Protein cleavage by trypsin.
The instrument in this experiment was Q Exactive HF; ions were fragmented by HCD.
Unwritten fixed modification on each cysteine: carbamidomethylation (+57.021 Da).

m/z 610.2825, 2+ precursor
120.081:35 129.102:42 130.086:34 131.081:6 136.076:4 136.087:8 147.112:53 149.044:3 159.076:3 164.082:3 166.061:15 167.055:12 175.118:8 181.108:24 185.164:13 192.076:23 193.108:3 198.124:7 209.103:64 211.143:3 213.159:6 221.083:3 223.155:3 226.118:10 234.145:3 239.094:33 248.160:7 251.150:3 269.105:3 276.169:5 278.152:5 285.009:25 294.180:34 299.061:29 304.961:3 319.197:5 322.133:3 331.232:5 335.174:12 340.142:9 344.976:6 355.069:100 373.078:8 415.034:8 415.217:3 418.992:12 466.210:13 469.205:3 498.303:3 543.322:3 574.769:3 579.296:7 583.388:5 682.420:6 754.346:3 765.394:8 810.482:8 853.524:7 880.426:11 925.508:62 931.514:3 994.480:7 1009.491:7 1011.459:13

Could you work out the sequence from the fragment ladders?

Charge 2+ and m/z 610.2825 put the neutral mass of the precursor at 1218.550 Da.

For the y series, read from the C-terminus and start from water plus a proton (19.018):
y1 147.112: +128.094 = K
y2 278.152: +131.040 = M
y3 335.174: +57.022 = G
y4 466.210: +131.036 = M
y5 579.296: +113.086 = L/I
y? 765.394: +186.098 = a gap consistent with W, or S + V
y? 880.426: +115.032 = perhaps D
y? 1011.459: +131.033 = M
Interval from the last y ion to the full peptide (MH+): 208.10 = a gap consistent with A + H

Reading the b ions from the N-terminus, with a proton (1.007) as the start:
b2 209.103: +208.096 = a gap consistent with A + H
b3 340.142: +131.039 = M
b? 754.346: +414.204 = a gap of unknown composition

Together the steps give [gap 208.096]M[gap 115.032][gap 186.098]LMGMK, with each open stretch written as its mass. L is written for L/I.

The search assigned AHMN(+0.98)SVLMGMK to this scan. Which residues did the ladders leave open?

208.096: AH, 208.096 by calculation
115.032: N(+0.98), 115.027 by calculation
186.098: SV, 186.100 by calculation
Whole peptide: calculated 1218.556 Da, measured 1218.550.

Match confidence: 99%
Peaks accounted for: 129.102 = y1-H2O, 130.086 = y1-NH3, 147.112 = y1, 181.108 = a2, 209.103 = b2, 278.152 = y2, 322.133 = b3-H2O, 335.174 = y3, 340.142 = b3, 415.217 = int. N(+0.98)SVL, 466.210 = y4, 574.769 = y10++, 579.296 = y5, 754.346 = b7, 765.394 = y7, 880.426 = y8, 1011.459 = y9